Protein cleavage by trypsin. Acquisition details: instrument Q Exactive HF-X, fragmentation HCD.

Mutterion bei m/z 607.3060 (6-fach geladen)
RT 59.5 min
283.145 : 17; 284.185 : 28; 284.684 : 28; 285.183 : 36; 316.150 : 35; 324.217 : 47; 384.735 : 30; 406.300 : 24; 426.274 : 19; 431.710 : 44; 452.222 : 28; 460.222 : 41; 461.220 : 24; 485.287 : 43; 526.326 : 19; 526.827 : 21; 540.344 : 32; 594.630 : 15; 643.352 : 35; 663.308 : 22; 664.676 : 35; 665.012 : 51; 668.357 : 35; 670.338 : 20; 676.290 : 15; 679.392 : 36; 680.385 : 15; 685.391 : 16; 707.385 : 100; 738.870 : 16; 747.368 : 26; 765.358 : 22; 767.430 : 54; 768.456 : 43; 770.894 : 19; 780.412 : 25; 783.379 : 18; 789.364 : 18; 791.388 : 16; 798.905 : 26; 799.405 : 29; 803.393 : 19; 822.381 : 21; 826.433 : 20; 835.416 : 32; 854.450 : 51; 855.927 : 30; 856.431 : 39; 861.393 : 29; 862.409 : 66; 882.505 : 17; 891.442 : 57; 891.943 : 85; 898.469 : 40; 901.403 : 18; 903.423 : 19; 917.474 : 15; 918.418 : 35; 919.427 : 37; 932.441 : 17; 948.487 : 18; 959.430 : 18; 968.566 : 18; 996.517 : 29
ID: (+27.99)-RTPPAGVFYQGWSATPIANGSLGHDIHHPRGDAK (confidence 0.30)
Observed mass: 3637.792 Da
Peaks accounted for:
283.145 : 17 [?]; 284.185 : 28 [?]; 284.684 : 28 [?]; 285.183 : 36 [?]; 316.150 : 35 [y3-NH3]; 324.217 : 47 [?]; 384.735 : 30 [?]; 406.300 : 24 [?]; 426.274 : 19 [?]; 431.710 : 44 [?]; 452.222 : 28 [?]; 460.222 : 41 [?]; 461.220 : 24 [?]; 485.287 : 43 [?]; 526.326 : 19 [?]; 526.827 : 21 [?]; 540.344 : 32 [?]; 594.630 : 15 [y17^3]; 643.352 : 35 [y6]; 663.308 : 22 [?]; 664.676 : 35 [y19^3]; 665.012 : 51 [y19^3 M+1]; 668.357 : 35 [?]; 670.338 : 20 [y12^2]; 676.290 : 15 [?]; 679.392 : 36 [a7]; 680.385 : 15 [?]; 685.391 : 16 [?]; 707.385 : 100 [b7]; 738.870 : 16 [?]; 747.368 : 26 [?]; 765.358 : 22 [b14-NH3^2]; 767.430 : 54 [?]; 768.456 : 43 [?]; 770.894 : 19 [?]; 780.412 : 25 [y7]; 783.379 : 18 [?]; 789.364 : 18 [?]; 791.388 : 16 [?]; 798.905 : 26 [y15^2]; 799.405 : 29 [y15^2 M+1]; 803.393 : 19 [?]; 822.381 : 21 [?]; 826.433 : 20 [?]; 835.416 : 32 [?]; 854.450 : 51 [b8]; 855.927 : 30 [y16^2]; 856.431 : 39 [y16^2 M+1]; 861.393 : 29 [?]; 862.409 : 66 [?]; 882.505 : 17 [?]; 891.442 : 57 [y17^2]; 891.943 : 85 [y17^2 M+1]; 898.469 : 40 [?]; 901.403 : 18 [?]; 903.423 : 19 [?]; 917.474 : 15 [y8]; 918.418 : 35 [?]; 919.427 : 37 [?]; 932.441 : 17 [?]; 948.487 : 18 [?]; 959.430 : 18 [?]; 968.566 : 18 [?]; 996.517 : 29 [y19^2]